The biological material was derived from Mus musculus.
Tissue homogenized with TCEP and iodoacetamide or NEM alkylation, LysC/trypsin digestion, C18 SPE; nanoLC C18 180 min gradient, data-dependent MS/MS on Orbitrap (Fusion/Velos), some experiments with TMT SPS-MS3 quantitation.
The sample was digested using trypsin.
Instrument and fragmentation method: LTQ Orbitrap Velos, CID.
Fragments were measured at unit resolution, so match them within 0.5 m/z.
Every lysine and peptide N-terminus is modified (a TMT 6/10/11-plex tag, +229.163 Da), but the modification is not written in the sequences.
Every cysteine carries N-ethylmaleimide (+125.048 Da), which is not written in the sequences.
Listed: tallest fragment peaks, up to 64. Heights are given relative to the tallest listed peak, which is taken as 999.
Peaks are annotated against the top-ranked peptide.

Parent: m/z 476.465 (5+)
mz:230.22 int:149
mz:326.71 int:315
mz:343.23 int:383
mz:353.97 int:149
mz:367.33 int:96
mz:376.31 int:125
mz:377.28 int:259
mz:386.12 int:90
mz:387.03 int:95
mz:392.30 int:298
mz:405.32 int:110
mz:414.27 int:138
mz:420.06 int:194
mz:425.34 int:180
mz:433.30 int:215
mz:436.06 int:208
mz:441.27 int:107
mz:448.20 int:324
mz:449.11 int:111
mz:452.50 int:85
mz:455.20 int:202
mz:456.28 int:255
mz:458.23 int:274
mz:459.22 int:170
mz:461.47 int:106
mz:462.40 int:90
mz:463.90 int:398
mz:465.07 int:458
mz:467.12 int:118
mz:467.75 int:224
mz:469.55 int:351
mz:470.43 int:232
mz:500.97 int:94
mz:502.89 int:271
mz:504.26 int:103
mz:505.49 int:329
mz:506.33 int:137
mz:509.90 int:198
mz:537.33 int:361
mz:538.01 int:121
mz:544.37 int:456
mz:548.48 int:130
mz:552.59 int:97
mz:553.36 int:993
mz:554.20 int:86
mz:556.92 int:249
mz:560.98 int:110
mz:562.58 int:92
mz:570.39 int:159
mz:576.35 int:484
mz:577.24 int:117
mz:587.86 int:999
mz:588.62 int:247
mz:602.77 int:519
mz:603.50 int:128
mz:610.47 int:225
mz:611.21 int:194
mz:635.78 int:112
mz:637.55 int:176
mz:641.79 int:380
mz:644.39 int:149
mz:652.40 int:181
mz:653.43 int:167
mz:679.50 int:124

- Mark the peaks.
  y6++ = 326.71; y3 or b1 = 343.23; y4 = 456.28; y8++ = 463.90; y9++ or y5-H2O = 537.33; b8++ = 553.36; b13+++ = 576.35; y10++ = 587.86; b9++ = 602.77; y11++ = 637.55; b15+++ = 641.79; y6 = 652.40

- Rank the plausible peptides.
  LRGEFDGTVTFHHPVLPAR
Estimated confidence: 95%
Alternatives: none found

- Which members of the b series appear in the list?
  b8, b9, b13 and b15.

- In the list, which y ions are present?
  y4, y6, y8, y10 and y11.

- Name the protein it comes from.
  Regulator of MON1-CCZ1 complex (Rmc1, Q8VC42), residues 292 to 310.

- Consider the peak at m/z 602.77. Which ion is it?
  The signal at m/z 602.77 is annotated b9++: the first 9 residues (LRGEFDGTV), charge 2+.